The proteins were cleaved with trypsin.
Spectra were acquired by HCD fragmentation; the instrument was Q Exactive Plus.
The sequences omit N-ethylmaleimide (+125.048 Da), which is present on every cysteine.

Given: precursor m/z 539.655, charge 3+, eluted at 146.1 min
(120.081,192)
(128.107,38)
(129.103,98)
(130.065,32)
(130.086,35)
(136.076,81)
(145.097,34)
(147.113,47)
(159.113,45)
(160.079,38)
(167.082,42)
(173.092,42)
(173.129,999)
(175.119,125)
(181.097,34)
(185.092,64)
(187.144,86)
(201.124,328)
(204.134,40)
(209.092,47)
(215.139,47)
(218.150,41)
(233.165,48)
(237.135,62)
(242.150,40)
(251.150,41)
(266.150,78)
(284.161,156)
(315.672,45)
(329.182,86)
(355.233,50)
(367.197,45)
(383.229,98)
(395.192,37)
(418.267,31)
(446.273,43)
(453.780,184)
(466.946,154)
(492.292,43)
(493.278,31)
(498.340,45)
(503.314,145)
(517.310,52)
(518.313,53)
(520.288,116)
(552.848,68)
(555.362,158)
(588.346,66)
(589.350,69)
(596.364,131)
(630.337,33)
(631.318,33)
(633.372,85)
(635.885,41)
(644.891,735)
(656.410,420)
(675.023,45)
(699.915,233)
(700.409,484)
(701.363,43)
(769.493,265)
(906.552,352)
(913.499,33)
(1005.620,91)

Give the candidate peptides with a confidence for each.
SLQPSVVHITGPLIR
Match probability: 0.99

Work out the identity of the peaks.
{"internal PS-H2O": 167.082, "a2": 173.129, "y1": 175.119, "internal PS": 185.092, "internal IT-CO": 187.144, "b2": 201.124, "internal IT": 215.139, "internal VH": 237.135, "internal LQ": 242.150, "internal HI": 251.150, "internal PSV-H2O": 266.150, "internal PSV": 284.161, "b3": 329.182, "internal PSVV": 383.229, "y8++": 453.780, "y4": 498.340, "y9++": 503.314, "internal PSVVH": 520.288, "y10++": 552.848, "y5": 555.362, "y11++": 596.364, "internal PSVVHI": 633.372, "y12-H2O++": 635.885, "y12++": 644.891, "y6": 656.410, "y13-H2O++": 699.915, "y13-NH3++": 700.409, "y7": 769.493, "y8": 906.552, "y9": 1005.620}

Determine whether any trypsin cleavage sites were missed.
Missed sites: 0.

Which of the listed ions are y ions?
y1, y4, y5, y6, y7, y8, y9, y10, y11 and y12.

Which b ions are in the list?
b2 and b3.